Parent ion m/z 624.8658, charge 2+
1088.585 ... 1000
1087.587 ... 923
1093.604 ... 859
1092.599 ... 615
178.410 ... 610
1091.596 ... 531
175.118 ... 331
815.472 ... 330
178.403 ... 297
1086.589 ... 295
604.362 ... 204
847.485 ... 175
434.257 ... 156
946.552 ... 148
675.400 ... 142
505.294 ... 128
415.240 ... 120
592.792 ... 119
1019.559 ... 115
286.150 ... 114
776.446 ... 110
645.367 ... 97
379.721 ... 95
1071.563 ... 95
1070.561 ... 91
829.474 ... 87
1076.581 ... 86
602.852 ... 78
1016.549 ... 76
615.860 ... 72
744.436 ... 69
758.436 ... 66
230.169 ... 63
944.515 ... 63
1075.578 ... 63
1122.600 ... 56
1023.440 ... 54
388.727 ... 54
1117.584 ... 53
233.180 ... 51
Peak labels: y1 175.118; y2-NH3 286.150; b1 434.257; b2 505.294; b3 604.362; precursor-H2O^2 615.860; y6 645.367; b4 675.400; y7 744.436; b5-H2O 758.436; b5 776.446; y8 815.472; b6-H2O 829.474; b6 847.485; b7 946.552
Potential peptides:
1) [TMTpro]-EAVATAVQR | 99%
Modified residues: a TMTpro tag on the N-terminus
Formula: C47[13C]7H94N14[15N]2O17
Explained intensity: 26%
Backbone bonds with an ion: 8 of 8
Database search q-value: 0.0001
Protein match: Exocyst complex component 3 (EXOC3, O60645)
Observed mass: 1247.717 Da
Residues whose order the peaks leave open: none

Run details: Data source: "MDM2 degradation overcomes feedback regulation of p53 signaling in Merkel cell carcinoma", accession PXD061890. Sample: Homo sapiens. Enzymatic digestion was performed using trypsin. Acquisition: HCD on Orbitrap Fusion Lumos.